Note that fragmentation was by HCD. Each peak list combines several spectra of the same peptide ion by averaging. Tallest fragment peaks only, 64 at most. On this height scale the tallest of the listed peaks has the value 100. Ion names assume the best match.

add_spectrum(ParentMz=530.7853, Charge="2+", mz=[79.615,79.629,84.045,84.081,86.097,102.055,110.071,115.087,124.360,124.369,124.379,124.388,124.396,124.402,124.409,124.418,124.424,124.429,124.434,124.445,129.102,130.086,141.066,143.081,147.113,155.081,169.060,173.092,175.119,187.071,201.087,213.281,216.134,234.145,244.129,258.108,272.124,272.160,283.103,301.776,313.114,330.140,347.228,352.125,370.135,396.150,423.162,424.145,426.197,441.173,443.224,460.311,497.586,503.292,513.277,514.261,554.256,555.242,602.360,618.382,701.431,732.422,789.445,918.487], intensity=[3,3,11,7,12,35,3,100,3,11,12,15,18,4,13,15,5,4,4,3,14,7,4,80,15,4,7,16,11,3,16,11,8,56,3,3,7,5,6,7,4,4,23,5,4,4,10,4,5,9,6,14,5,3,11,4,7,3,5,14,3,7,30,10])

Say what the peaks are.
y1 147.11
y2 234.15
y3 347.23
y4 460.31
y6 618.38
y7 732.42
y8 789.45
y9 918.49
b2 143.08
b3 272.12
y1-H2O 129.10
y1-NH3 130.09
y2-H2O 216.13
a2 115.09
a3 244.13
internal EG-H2O 169.06
internal AE-CO 173.09
internal EG 187.07
internal AE 201.09
internal AEG 258.11
internal SAL 272.16
internal GNSA 330.14
E-H2O immonium 84.05
K-NH3 immonium 84.08
L/I immonium 86.10
E immonium 102.06

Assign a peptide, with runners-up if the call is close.
AAEGNSALISK, confident

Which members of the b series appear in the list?
b2 and b3.

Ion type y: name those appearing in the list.
y1, y2, y3, y4, y6, y7, y8 and y9.

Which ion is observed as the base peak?
At m/z 115.087: a2, corresponding to the first 2 residues (AA), charge 1+, minus CO.

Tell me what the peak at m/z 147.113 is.
m/z 147.113, ion y1, the last residue (K), charge 1+.